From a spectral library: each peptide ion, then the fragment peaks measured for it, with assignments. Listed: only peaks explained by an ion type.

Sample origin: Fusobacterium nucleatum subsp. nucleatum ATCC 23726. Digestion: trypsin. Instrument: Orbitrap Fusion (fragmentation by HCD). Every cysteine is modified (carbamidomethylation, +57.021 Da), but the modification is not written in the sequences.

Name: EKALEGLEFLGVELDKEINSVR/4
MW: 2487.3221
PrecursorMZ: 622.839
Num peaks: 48
157.096 18 internal-GV
171.112 9 internal-GL
175.118 10 y1
229.118 6 internal-VE
240.134 9 b2-H2O
244.130 6 internal-DK
277.119 7 internal-EF
286.140 21 internal-GVE
300.156 6 internal-LEG
318.179 6 internal-FLG
361.219 13 y3
423.242 8 y7++
424.256 6 b4-H2O
458.240 6 y4-NH3
475.263 18 y4
480.761 8 y8++
481.267 8 y8++ isotope
537.302 13 y9++
537.800 14 y9++ isotope
553.294 6 b5-H2O
571.315 7 b5
588.349 23 y5
592.817 20 y10-H2O++
601.824 30 y10++
610.322 10 b6-H2O
628.333 9 b6
651.357 11 y11++
651.861 15 y11++ isotope
671.351 6 y12-NH3++
679.870 96 y12++
680.368 100 y12++ isotope
717.391 36 y6
723.409 12 b7-H2O
736.413 25 y13++
736.913 28 y13++ isotope
741.415 10 b7
809.943 15 y14++
810.441 18 y14++ isotope
813.425 7 b15-H2O++
845.487 30 y7
852.446 12 b8-H2O
870.460 26 b8
874.472 8 y15++
960.511 40 y8
1017.529 18 b9
1073.600 19 y9
1202.637 18 y10
1358.727 8 y12
Conf.: high, 99%